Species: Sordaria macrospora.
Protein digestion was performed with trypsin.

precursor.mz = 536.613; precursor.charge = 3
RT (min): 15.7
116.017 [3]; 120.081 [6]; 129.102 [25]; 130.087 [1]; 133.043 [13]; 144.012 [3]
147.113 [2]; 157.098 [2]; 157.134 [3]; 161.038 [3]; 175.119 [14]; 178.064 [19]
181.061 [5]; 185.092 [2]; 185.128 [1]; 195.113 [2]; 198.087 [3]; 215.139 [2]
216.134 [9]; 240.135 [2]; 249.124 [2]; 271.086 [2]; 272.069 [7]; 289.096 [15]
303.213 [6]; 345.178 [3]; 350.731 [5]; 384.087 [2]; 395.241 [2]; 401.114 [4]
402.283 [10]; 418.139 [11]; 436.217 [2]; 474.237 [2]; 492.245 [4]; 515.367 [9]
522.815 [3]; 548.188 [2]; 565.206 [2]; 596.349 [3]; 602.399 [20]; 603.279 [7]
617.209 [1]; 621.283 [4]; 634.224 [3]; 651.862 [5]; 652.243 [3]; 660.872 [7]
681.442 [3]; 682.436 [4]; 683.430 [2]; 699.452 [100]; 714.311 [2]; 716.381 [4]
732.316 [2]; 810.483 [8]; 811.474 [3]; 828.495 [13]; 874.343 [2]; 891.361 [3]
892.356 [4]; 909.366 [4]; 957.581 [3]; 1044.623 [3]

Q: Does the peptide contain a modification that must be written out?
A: Yes. The peptide carries the following: carbamidomethylation on C1.

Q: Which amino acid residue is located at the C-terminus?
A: Arginine, symbol R.

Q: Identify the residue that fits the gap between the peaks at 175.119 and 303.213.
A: The residue matching the gap of 128.094 is lysine (K), residue mass 128.095.

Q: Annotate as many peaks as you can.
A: [(175.12, "y1"), (303.21, "y2"), (402.28, "y3"), (515.37, "y4"), (602.40, "y5"), (699.45, "y6"), (828.50, "y7"), (289.10, "b2"), (418.14, "b3"), (565.21, "b4"), (652.24, "b5"), (681.44, "y6-H2O"), (810.48, "y7-H2O"), (811.47, "y7-NH3"), (651.86, "y11-NH3(2+)"), (271.09, "b2-H2O"), (272.07, "b2-NH3"), (401.11, "b3-NH3"), (634.22, "b5-H2O"), (891.36, "b7-H2O"), (892.36, "b7-NH3"), (133.04, "a1"), (157.10, "int PS-CO"), (185.09, "int PS"), (216.13, "int SK"), (345.18, "int SKE"), (492.25, "int EFSK"), (120.08, "imm(F)")]

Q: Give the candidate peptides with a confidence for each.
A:
  C(+57.02)QEFSKEPSLVKR, firm, 99%

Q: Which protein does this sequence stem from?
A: DEAD/DEAH box helicase (SMACR_01134, A0A8S8ZM46), residues 578 to 590.